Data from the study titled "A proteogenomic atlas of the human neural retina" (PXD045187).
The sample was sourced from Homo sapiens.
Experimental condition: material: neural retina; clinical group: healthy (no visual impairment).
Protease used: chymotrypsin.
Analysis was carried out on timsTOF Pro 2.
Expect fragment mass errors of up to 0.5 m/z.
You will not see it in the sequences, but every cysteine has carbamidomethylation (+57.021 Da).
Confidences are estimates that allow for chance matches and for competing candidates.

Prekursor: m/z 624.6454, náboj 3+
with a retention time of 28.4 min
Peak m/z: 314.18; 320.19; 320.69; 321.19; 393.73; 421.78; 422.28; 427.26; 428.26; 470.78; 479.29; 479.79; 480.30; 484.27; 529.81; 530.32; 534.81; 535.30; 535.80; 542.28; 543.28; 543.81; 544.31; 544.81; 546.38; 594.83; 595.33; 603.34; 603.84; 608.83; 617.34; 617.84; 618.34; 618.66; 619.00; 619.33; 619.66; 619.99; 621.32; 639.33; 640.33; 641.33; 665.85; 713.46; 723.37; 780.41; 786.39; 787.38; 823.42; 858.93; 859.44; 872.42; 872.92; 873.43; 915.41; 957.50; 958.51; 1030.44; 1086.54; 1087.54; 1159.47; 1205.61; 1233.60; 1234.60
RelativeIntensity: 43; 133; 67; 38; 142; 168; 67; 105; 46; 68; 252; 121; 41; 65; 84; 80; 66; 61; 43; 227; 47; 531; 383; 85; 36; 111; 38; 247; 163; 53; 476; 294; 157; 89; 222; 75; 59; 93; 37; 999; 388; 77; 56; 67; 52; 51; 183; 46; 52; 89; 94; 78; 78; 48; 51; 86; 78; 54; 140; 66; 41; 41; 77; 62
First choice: KLRFPAEDEFPDLSAH (confidence 0.99)
Modifications: none | Calculated mass: 1870.9214 Da | Share of listed intensity explained: 59% | Precursor neutral mass: 1870.914 Da | Residues whose order the peaks leave open: L2-A6
Matched peaks: {"y6": 639.33, "b9++": 543.81, "b10++": 617.34, "y6 isotope": 640.33, "b8++": 479.29, "y5": 542.28, "y7": 786.39, "b7++": 421.78, "y7++": 393.73, "b9": 1086.54, "y6++ or b8+++": 320.19, "y4": 427.26, "b15++": 858.93, "b8": 957.50, "y15++": 872.42, "b10": 1233.60, "b6": 713.46, "b9 isotope": 1087.54, "b9-H2O++": 534.81, "b10 isotope": 1234.60, "b11++": 665.85, "y9": 1030.44, "b12++": 723.37, "b14++": 823.42, "y8": 915.41, "y5 isotope": 543.28, "y7 isotope": 787.38, "y3": 314.18, "y10": 1159.47, "y6-H2O": 621.32}